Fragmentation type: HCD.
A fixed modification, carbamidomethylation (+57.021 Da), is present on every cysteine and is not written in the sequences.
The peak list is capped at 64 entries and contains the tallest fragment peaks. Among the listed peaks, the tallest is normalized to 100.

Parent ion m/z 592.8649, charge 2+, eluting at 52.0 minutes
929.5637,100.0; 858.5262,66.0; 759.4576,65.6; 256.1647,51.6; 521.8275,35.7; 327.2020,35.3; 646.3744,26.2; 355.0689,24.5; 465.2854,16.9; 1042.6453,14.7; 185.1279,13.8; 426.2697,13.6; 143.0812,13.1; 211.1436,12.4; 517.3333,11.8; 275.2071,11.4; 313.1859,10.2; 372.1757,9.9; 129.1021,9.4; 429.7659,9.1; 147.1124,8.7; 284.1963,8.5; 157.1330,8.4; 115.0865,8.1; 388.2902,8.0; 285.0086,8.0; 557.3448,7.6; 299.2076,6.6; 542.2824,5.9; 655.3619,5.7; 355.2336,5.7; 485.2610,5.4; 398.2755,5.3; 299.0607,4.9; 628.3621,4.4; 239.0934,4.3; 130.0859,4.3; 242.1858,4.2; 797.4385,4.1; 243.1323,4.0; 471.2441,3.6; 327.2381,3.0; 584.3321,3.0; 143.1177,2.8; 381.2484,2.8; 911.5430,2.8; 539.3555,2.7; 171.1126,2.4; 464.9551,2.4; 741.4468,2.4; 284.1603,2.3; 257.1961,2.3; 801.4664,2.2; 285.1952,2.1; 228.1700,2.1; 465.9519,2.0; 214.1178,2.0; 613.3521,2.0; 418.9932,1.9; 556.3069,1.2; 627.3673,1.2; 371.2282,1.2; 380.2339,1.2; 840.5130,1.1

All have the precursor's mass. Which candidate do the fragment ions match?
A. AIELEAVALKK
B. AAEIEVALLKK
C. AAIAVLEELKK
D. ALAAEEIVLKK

C, AAIAVLEELKK. Matches (b and y ions) = 7 for A, 8 for B, 20 for C and 12 for D.

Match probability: 0.99
Fragment assignments:
115.0865 → a2
129.1021 → y1-18
130.0859 → y1-17
143.0812 → b2
143.1177 → int AV-28
147.1124 → y1
157.1330 → int AI-28
171.1126 → int AV
185.1279 → int AI
228.1700 → a3
242.1858 → int LK
243.1323 → int LE
256.1647 → b3
257.1961 → y2-18
275.2071 → y2
284.1963 → int IAV
299.2076 → a4
327.2020 → b4
355.2336 → int AIAV
371.2282 → y6-18^2+
372.1757 → int LEE
380.2339 → y6^2+
388.2902 → y3
398.2755 → a5
426.2697 → b5
429.7659 → y7^2+
465.2854 → y8^2+
471.2441 → int VLEE
485.2610 → int LEEL
517.3333 → y4
521.8275 → y9^2+
539.3555 → b6
557.3448 → y10^2+
628.3621 → y5-18
646.3744 → y5
741.4468 → y6-18
759.4576 → y6
797.4385 → b8
840.5130 → y7-18
858.5262 → y7
929.5637 → y8
1042.6453 → y9